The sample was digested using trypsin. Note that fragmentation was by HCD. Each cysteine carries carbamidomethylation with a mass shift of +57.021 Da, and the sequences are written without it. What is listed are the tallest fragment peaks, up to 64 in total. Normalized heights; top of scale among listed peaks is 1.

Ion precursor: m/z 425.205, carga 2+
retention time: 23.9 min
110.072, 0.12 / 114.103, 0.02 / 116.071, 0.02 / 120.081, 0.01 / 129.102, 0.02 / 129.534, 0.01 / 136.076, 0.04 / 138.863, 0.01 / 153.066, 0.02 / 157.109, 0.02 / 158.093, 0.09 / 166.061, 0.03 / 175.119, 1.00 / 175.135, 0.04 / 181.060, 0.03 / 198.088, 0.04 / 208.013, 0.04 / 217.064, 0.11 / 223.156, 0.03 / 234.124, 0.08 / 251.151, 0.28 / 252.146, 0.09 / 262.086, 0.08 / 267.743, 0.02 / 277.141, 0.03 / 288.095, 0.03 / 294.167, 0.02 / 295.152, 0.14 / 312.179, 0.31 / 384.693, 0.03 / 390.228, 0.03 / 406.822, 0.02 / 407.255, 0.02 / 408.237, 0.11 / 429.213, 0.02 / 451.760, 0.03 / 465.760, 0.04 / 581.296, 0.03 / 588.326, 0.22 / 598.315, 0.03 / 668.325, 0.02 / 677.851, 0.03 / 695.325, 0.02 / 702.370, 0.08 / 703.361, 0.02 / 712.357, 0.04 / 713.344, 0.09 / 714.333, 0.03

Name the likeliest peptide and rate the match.
M[Oxidation]NYIHR
Confidence: fairly confident, 95%

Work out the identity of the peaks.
{"y1": 175.119, "y2": 312.179, "y4": 588.326, "y5": 702.370, "b2": 262.086, "y1-H2O": 157.109, "y1-NH3": 158.093, "y2-H2O": 294.167, "y2-NH3": 295.152, "y3-H2O": 407.255, "y3-NH3": 408.237, "b2-CH4SO": 198.088, "internal-IH-CO": 223.156, "internal-IH": 251.151, "Imm-H": 110.072, "Imm-Y": 136.076}

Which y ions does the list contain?
y1, y2, y4 and y5.